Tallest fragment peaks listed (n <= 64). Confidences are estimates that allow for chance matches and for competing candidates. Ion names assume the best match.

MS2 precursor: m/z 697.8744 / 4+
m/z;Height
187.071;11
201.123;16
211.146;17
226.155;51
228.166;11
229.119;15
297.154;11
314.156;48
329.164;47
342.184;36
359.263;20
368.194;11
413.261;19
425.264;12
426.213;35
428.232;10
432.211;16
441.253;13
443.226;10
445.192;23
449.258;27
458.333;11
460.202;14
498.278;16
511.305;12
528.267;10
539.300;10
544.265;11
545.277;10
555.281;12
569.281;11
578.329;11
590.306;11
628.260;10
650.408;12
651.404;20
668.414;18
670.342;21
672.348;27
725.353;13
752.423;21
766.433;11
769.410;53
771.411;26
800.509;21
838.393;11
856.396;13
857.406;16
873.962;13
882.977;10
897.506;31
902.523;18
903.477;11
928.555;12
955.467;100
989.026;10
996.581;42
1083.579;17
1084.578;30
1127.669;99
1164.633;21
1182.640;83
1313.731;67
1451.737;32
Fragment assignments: a2 201.123; b2 229.119; b4 445.192; b5 544.265; b6 672.348; y15²⁺ 873.962; b8 928.555
Likeliest peptide: DIESVKKKNDNLLKALQLNELTM[+15.9949]D
Conf.: 90%
Mods: oxidation on M23
Formula: C119H206N32O42S
Theoretical neutral mass: 2787.4688 Da
Mass error: -0.1 ppm
Intensity explained: 8%
Bonds covered: 6 of 23
Observed mass: 2787.468 Da
Residues whose order the peaks leave open: D1-I2, E3-S4, D10-D24

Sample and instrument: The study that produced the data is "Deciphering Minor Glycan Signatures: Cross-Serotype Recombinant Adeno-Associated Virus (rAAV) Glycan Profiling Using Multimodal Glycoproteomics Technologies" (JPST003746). Sample details: organism: adeno-associated virus (recombinant vector); strain: AAV serotype 5; material: purified recombinant AAV vector preparation. The enzyme used for digestion was Asp-N. The measurements were made on timsTOF fleX MALDI-2.